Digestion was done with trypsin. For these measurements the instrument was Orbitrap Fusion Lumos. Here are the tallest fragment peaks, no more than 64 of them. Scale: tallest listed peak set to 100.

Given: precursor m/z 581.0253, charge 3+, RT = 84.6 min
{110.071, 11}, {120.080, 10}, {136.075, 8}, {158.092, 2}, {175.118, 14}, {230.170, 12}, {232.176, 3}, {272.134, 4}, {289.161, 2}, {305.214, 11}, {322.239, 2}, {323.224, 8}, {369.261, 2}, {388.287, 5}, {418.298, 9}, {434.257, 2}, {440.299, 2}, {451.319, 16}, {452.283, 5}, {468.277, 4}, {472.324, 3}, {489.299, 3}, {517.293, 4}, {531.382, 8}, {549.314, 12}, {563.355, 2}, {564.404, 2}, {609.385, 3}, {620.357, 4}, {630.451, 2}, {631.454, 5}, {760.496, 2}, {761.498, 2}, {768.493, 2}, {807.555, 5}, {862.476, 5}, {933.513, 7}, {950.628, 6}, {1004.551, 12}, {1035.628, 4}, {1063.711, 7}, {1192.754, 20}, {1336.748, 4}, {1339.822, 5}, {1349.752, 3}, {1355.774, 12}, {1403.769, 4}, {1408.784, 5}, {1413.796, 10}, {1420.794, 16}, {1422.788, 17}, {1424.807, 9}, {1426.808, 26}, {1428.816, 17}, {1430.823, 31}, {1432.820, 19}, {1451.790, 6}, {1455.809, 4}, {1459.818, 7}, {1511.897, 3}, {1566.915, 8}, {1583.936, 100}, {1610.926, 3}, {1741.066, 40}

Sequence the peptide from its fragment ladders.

For the precursor at m/z 581.0253 in charge state 3+, the neutral mass is 1740.054 Da.

Reading from the C-terminal end, the y series starts at water plus a proton (19.018):
y1 175.118: +156.100 = R
y2 289.161: +114.043 = N
y4 549.314: +260.153 = tentatively F + L/I, order unknown
y 862.476: +313.162 = an unread stretch
y 933.513: +71.037 = A
y 1004.551: +71.038 = A
From the final y ion to the whole peptide (MH+): 736.51 = K(+304.21) with the terminal +304.21

The b series goes from the N-terminus, and its starting value is a proton (1.007):
b 950.628: +949.621 = an unread stretch
b 1063.711: +113.083 = L/I
b 1192.754: +129.043 = E
b 1339.822: +147.068 = F
The last b ion falls 383.23 short of MH+ minus water, which corresponds to an unread stretch

From b 950.628, y 862.476 and the neutral mass: 71.04 = A
From b 1339.822, y 289.161 and the neutral mass: 113.09 = L/I

The peptide that matches is [+304.2071]-K[+304.2071]AAALEFLNR, with a calculated mass of 1740.054 Da. The ladders do not distinguish L from I.

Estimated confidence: secure, 99%
Identified fragments: immonium F 120.080 | y1-17 158.092 | y1 175.118 | y2-17 272.134 | y2 289.161 | cleaved tag 305.214 | b1^2 369.261 | b3^2 440.299 | y4 549.314 | y7 862.476 | y8 933.513 | b4 950.628 | y9 1004.551 | b5 1063.711 | b6 1192.754 | b7 1339.822 | parent 1741.066